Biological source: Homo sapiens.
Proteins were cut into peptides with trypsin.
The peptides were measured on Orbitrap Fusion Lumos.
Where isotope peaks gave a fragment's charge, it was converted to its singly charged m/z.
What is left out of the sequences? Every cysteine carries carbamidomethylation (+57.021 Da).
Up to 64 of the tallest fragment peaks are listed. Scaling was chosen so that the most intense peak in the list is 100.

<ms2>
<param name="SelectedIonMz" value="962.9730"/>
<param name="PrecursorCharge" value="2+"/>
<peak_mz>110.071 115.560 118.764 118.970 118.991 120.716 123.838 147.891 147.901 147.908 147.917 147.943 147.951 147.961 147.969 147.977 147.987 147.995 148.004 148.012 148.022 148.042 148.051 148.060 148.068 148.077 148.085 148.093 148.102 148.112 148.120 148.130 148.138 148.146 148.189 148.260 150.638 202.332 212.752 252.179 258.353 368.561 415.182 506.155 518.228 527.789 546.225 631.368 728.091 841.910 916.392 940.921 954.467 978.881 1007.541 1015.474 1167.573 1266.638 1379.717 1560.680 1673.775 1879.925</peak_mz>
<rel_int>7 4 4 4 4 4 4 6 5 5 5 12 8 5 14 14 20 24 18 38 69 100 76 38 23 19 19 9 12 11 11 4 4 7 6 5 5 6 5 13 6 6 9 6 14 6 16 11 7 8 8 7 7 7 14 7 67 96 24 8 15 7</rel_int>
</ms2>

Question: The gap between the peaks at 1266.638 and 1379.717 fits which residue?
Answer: With a residue mass of 113.084, leucine or isoleucine (L/I) matches the gap of 113.079.

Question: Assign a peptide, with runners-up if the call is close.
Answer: IEGDMIVCAAYAHELPK(+8.01)
Probability: 99%

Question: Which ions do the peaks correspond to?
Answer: y2 +PK(+8.01) at 252.179; y5 +HEL at 631.368; y9 at 1007.541; y10 +C at 1167.573; y11 +V at 1266.638; y12 +I at 1379.717; y15++ +GDM at 841.910; b4 at 415.182; b5 +M at 546.225; b14 at 1560.680; b15 +L at 1673.775; a5 at 518.228; p-NH3++ at 954.467; immonium H at 110.071

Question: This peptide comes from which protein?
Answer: Large ribosomal subunit protein uL18 (RPL5, P46777), residues 69 to 85.

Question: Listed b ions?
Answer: b4, b5, b14 and b15.